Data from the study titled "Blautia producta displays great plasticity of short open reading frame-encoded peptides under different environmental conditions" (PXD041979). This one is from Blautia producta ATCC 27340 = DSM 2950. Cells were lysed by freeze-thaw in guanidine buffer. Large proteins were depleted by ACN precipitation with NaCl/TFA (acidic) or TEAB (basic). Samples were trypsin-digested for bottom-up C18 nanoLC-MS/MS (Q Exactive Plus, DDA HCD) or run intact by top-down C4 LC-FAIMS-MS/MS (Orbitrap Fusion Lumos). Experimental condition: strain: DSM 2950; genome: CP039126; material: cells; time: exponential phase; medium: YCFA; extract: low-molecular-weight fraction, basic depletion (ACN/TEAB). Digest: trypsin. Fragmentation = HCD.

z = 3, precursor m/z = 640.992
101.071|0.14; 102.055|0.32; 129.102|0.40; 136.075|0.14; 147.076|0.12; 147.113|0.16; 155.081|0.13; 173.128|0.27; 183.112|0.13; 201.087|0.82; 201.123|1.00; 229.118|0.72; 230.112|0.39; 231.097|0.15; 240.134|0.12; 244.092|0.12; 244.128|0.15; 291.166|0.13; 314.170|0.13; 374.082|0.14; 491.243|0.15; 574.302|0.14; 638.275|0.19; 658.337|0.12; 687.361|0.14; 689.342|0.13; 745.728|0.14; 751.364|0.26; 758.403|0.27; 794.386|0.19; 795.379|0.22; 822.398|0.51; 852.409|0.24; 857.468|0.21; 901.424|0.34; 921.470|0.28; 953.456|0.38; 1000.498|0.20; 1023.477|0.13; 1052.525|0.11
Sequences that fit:
#1 SKEEALDQVVALM(+15.99)AESGK [very high]
PTMs: oxidation on M13
Matched intensity: 39%
Species: Blautia producta
Residues the ladder does not order: S1-L6, D7-Q8, A14-E15, S16-G17
Ion assignments: {"101.071": "Q immonium", "102.055": "E immonium", "129.102": "y1-H2O", "147.113": "y1", "291.166": "y3", "314.170": "EAL internal", "491.243": "y5", "638.275": "y6", "658.337": "b6", "687.361": "y7-CH4SO", "751.364": "y7", "758.403": "y8-CH4SO", "822.398": "y8", "857.468": "y9-CH4SO", "901.424": "b8", "921.470": "y9", "1000.498": "b9"}